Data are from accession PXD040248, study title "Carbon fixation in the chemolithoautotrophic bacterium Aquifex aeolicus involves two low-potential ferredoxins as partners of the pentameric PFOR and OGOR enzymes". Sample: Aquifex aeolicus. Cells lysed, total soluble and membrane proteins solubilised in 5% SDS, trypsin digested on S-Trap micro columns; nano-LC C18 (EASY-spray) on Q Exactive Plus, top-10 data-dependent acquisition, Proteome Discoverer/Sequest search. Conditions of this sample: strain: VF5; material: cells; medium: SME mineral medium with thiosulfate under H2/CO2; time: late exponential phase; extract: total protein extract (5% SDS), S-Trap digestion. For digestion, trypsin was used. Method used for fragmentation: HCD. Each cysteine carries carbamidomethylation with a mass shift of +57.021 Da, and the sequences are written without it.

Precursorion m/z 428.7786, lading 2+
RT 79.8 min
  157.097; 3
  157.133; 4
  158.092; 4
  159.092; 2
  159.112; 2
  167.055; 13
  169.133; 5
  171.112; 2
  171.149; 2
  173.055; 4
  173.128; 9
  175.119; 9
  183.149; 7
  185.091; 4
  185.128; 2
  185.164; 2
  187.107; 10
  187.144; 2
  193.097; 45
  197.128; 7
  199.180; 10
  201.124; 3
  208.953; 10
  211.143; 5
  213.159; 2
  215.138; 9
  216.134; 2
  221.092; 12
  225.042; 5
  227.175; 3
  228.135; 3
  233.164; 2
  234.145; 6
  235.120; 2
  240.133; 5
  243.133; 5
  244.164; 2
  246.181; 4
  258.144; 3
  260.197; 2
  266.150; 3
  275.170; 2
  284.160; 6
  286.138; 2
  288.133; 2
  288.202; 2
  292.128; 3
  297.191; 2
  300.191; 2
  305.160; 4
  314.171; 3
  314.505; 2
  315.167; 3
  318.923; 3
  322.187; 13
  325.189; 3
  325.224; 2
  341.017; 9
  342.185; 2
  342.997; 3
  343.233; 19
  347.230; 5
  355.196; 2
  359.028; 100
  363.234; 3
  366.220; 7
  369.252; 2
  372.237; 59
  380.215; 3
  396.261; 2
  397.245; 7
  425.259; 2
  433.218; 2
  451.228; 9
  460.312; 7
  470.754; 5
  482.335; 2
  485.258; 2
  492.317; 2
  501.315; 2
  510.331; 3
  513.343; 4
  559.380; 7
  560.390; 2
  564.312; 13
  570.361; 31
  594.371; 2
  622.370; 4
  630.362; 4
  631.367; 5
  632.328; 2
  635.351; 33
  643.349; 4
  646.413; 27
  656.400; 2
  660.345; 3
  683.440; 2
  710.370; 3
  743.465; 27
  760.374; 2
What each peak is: 234.145: y2 +SK, 347.230: y3 +L, 460.312: y4 +L, 559.380: y5 +V, 646.413: y6 +S, 743.465: y7 +P, 372.237: y7 2+, 211.143: b2 +IP, 397.245: b4 +SV, 510.331: b5 +L, 216.134: y2-H2O, 363.234: y7-H2O 2+, 492.317: b5-H2O, 183.149: a2, 369.252: a4, 482.335: a5, 266.150: PSV-H2O internal, 284.160: PSV internal, 300.191: SVL internal
Plausible peptides:
1. IPSVLLSK: 0.99
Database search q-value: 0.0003 | Protein's organism: Aquifex aeolicus | Stretches of unproven order: S7-K8